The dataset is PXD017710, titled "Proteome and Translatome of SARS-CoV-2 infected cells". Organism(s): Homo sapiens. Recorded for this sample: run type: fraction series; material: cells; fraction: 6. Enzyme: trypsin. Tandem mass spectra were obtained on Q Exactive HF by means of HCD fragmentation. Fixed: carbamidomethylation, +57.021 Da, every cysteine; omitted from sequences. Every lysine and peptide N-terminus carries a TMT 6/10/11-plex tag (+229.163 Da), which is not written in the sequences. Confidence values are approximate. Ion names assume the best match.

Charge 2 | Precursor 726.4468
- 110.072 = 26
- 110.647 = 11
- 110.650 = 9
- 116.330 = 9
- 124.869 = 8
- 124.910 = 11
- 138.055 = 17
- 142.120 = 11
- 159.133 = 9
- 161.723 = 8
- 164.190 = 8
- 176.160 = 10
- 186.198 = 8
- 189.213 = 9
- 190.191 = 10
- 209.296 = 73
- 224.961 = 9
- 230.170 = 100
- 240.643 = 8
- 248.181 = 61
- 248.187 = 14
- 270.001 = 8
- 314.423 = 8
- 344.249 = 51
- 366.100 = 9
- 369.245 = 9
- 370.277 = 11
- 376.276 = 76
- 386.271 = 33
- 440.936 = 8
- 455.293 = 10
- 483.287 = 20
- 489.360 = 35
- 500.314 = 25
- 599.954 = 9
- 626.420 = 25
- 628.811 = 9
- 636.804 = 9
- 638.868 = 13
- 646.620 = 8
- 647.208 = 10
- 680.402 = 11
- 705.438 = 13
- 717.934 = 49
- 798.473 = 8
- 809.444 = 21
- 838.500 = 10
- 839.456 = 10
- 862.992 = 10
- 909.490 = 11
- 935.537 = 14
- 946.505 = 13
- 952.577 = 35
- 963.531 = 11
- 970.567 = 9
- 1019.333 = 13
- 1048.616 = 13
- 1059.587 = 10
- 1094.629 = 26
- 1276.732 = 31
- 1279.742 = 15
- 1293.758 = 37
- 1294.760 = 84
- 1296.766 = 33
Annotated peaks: 376.276 -> y1, 489.360 -> y2, 626.420 -> y3, 952.577 -> y6, 386.271 -> b1, 500.314 -> b2, 963.531 -> b6, 838.500 -> y5-NH3, 1048.616 -> y7-H2O, 483.287 -> b2-NH3, 809.444 -> b5-NH3, 946.505 -> b6-NH3, 1059.587 -> b7-NH3, 935.537 -> a6, 717.934 -> prec-NH3^2+, 110.072 -> imm. H, 230.170 -> tag ion
Plausible peptides:
1) RNPQTHLK - 95%
Modifications: only the fixed ones; Formula: C58[13C]8H112N18[15N]2O16; Calculated monoisotopic mass: 1450.8774 Da; Share of listed intensity explained: 40%; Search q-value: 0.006; Precursor neutral mass: 1450.879 Da